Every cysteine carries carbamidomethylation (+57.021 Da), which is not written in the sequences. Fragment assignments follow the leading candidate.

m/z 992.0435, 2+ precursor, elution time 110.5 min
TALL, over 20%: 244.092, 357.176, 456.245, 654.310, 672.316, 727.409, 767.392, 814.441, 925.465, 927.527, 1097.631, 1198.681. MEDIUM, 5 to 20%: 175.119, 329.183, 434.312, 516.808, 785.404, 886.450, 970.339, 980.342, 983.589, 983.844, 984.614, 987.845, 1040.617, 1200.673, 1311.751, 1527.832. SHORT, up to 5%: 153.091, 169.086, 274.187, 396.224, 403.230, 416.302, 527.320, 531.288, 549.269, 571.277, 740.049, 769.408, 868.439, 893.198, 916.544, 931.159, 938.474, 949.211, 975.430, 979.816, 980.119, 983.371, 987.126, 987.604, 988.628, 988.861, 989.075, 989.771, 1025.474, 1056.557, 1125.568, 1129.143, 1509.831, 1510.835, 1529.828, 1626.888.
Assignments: 175.119: y1, 274.187: y2, 403.230: y3, 531.288: y4, 727.409: y6, 814.441: y7, 927.527: y8, 1040.617: y9, 1097.631: y10, 1198.681: y11, 1311.751: y12, 1527.832: y14, 244.092: b2, 357.176: b3, 456.245: b4, 571.277: b5, 672.316: b6, 785.404: b7, 886.450: b8, 1056.557: b10, 1509.831: y14-H2O, 654.310: b6-H2O, 767.392: b7-H2O, 868.439: b8-H2O, 925.465: b9-H2O, 329.183: a3, 1510.835: y14-H2O iso1
Call: (carb)-EALVDTLTGILSPVQEVR
Estimated confidence: 99%
Other contenders: none close
Modified residues: carbamylation on the N-terminus
Elemental formula: C86H147N23O30
Theoretical neutral mass: 1982.0684 Da
Mass error: +2.0 ppm
Backbone bonds with an ion: 15 of 17
Source protein: Importin-9 (IPO9, Q96P70)
Taxon: Homo sapiens
Measured neutral mass: 1982.072 Da

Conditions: The sample was taken from Homo sapiens. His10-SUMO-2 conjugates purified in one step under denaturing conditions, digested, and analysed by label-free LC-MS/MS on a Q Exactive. The enzyme used for digestion was trypsin. Fragmentation technique: HCD.